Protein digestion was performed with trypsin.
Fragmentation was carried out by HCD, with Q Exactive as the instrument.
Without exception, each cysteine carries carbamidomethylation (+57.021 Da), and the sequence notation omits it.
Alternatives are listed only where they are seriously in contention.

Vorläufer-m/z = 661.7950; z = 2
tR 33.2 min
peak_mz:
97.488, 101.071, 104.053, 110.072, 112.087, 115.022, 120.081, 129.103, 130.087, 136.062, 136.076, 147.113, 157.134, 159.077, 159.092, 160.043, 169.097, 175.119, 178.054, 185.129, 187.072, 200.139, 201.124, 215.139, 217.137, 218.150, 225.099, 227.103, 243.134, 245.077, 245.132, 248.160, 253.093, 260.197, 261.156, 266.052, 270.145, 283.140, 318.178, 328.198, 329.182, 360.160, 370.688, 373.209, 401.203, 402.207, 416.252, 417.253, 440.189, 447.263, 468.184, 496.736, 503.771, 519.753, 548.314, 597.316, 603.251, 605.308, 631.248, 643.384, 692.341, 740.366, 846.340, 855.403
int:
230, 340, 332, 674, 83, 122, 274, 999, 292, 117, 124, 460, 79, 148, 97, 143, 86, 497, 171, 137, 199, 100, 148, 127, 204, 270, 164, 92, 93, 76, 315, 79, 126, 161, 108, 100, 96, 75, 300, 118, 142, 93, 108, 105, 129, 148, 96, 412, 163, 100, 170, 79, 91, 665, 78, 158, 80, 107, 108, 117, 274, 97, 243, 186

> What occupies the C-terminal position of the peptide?
It is lysine (K).

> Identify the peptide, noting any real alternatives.
1) TNDHYSAGMQAK | 99%

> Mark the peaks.
147.113 y1+ +K
218.150 y2+ +A
605.308 y6+
692.341 y7+ +S
855.403 y8+ +Y
496.736 y9++ +H
468.184 b4+
631.248 b5+ +Y
846.340 b8+ +SAG
129.103 y1-H2O+
130.087 y1-NH3+
200.139 y2-H2O+
201.124 y2-NH3+
328.198 y3-H2O+
329.182 y3-NH3+
440.189 a4+
603.251 a5+
101.071 imm Q
104.053 imm M
110.072 imm H
136.076 imm Y